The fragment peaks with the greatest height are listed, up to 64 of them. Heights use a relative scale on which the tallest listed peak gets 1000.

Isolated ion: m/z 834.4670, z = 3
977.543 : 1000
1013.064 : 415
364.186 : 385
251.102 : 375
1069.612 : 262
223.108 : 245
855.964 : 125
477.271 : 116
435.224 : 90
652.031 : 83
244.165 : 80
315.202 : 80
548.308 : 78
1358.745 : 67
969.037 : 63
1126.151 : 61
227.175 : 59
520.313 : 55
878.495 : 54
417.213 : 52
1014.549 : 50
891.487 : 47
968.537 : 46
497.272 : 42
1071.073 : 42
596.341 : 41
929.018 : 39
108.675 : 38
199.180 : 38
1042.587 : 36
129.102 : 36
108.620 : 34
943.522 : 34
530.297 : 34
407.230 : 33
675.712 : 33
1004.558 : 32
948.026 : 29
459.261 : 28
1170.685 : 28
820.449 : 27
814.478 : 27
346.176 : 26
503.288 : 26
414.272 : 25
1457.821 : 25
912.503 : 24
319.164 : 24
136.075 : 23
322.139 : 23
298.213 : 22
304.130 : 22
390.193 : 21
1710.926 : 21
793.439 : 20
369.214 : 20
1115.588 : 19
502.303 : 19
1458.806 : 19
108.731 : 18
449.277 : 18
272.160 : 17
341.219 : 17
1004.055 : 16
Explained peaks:
y2 +PK 244.165
y3 +A 315.202
y4 +V 414.272
y8 814.478
y9 +E 943.522
y10 +V 1042.587
y11 +K 1170.685
y13 +GM 1358.745
y14 +V 1457.821
y15^2 +Q 793.439
y17^2 +GL 878.495
y18^2 +T 929.018
y19^2 +P 977.543
y20^2 +A 1013.064
y21^2 +L 1069.612
y22^2 +I 1126.151
b2 +SY 251.102
b3 +I 364.186
b4 +L 477.271
b5 +A 548.308
y1-H2O 129.102
y19-H2O^2 968.537
y19-NH3^2 969.037
y20-H2O^2 1004.055
b3-H2O 346.176
b4-H2O 459.261
b5-H2O 530.297
a2 223.108
a4 449.277
a5 520.313
internal IL-CO 199.180
internal IL 227.175
internal TGL 272.160
internal ILA 298.213
internal LQV 341.219
internal PTGL 369.214
internal PTGLQ 497.272
internal PTGLQV 596.341
imm(Y) 136.075
y20-H2O^2 isotope 1004.558
Best match: SYILAPTGLQVGMKVESGQKVAPK
ID confidence: confident, 99%
Chemical formula: C112H189N29O33S; Intensity explained: 82%; Cleavages seen: 16 of 23; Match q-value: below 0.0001; Protein match: Large ribosomal subunit protein uL2 (rplB, B2UMT7); Location: 102-125; Taxon: Akkermansia muciniphila; Measured neutral mass: 2500.379 Da; Order not shown by the fragments: S1-Y2, G8-L9, G12-M13, S17-K20, P23-K24

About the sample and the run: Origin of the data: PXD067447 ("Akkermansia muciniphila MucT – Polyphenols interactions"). The origin of the sample is Akkermansia muciniphila ATCC BAA-835. Conditions of this sample: strain: MucT (ATCC BAA-835); material: cells; medium: basal medium; treatment: vehicle control; time: 21 h. Protein cleavage by trypsin. Data were collected with HCD fragmentation on Orbitrap Exploris 480.